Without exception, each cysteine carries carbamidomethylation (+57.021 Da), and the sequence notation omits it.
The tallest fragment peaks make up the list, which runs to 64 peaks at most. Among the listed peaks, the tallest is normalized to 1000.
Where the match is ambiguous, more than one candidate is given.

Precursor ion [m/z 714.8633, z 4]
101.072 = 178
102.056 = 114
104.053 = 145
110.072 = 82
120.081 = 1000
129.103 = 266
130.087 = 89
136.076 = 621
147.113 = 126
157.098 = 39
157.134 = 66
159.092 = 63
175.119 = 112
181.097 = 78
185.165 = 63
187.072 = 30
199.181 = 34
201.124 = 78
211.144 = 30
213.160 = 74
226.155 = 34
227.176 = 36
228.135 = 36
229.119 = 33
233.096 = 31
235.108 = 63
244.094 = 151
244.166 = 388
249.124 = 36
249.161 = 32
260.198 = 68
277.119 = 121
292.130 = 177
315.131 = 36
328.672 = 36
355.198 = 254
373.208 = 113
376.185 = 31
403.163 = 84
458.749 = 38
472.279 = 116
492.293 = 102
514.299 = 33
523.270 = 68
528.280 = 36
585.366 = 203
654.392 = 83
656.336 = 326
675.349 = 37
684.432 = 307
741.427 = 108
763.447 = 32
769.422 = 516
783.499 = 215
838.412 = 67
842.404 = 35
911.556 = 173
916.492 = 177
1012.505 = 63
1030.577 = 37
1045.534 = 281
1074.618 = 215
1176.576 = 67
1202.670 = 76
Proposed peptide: ERLEQLFEMADQYQYQVVLVEPK as its M+1 isotope (good)
Modified residues: none
Theoretical neutral mass: 2854.4211 Da
Matched intensity: 84%
Protein's organism: Homo sapiens
Order not shown by the fragments: E1-E4, A10-Y13
Ions assigned: Imm-Q at 101.072 | a1+ at 102.056 | Imm-M at 104.053 | Imm-F at 120.081 | y1-H2O+ at 129.103 | y1-NH3+ at 130.087 | Imm-Y at 136.076 | y1+ at 147.113 | internal VL-CO at 185.165 | internal AD at 187.072 | internal VE-CO at 201.124 | internal VL at 213.160 | y2-H2O+ at 226.155 | internal QV at 228.135 | internal VE at 229.119 | internal DQ at 244.094 | y2+ at 244.166 | internal FE-CO at 249.124 | internal FE at 277.119 | internal QY at 292.130 | internal ADQ at 315.131 | b5++ at 328.672 | y3-H2O+ at 355.198 | y3+ at 373.208 | b7++ at 458.749 | y4+ at 472.279 | b8++ at 523.270 | b4+ at 528.280 | y5+ at 585.366 | b5+ at 656.336 | y6+ at 684.432 | a6+ at 741.427 | b6+ at 769.422 | y7+ at 783.499 | y8+ at 911.556 | b7+ at 916.492 | b8+ at 1045.534 | y9+ at 1074.618 | b9+ at 1176.576 | y10+ at 1202.670

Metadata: Sample species: Homo sapiens. Sample details: material: kidney tissue; method: LC-MS/MS, Q Exactive HF. The proteins underwent trypsin digestion. How were the ions fragmented? By HCD.